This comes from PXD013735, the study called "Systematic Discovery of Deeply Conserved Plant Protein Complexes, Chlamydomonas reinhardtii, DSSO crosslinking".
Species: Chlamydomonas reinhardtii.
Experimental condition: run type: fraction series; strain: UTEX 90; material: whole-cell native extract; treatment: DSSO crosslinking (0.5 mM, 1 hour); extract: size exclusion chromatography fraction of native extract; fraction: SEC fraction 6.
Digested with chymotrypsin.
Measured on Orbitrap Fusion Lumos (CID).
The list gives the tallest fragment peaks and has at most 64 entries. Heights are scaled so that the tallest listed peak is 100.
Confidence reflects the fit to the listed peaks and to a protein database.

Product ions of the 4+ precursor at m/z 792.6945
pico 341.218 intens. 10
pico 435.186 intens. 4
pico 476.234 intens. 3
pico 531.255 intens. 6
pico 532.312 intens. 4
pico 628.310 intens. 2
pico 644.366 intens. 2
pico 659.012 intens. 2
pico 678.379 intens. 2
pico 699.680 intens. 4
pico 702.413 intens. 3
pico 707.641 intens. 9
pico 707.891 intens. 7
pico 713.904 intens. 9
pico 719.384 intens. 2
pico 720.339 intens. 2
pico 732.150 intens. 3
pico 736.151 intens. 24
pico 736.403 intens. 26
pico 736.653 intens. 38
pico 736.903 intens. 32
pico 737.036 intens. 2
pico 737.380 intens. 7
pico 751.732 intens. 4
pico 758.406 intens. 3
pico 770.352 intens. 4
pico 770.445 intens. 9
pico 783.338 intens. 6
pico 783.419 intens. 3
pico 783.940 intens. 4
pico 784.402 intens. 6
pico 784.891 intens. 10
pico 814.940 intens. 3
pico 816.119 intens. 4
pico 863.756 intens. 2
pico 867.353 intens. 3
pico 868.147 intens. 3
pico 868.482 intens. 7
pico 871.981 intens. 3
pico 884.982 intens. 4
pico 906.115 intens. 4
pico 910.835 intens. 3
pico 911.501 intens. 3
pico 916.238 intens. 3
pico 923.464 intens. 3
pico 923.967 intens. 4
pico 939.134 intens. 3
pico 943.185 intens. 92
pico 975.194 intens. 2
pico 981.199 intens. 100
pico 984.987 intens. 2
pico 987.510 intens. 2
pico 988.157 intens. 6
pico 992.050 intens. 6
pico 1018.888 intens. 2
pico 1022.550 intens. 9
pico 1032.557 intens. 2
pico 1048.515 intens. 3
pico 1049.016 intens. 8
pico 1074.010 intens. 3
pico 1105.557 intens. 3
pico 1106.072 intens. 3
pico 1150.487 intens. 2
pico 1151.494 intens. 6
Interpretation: IINPQGVVQHVTINDLPIGRSVDEALRTL
Assignment confidence: 90%
Other candidates: none
Chemical formula: C139H235N41O43
Calculated monoisotopic mass: 3166.7462 Da
Share of listed intensity explained: 71%
Cleavages seen: 11 of 28
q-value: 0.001
From protein: thioredoxin-dependent peroxiredoxin (CHLRE_17g743897v5, A0A2K3CRX7)
Annotated peaks: 702.413 y6; 713.904 y13++; 770.445 y14++; 884.982 y16++; 992.050 y18++; 816.119 y22+++; 868.147 y24+++; 910.835 y25+++; 943.185 y26+++; 707.641 y26++++; 981.199 y27+++; 736.151 y27++++; 1018.888 y28+++; 341.218 b3; 814.940 b15++; 911.501 b17-NH3++; 707.891 y26++++ M+1; 736.403 y27++++ M+1; 736.653 y27++++ M+2; 736.903 y27++++ M+3; 868.482 y24+++ M+1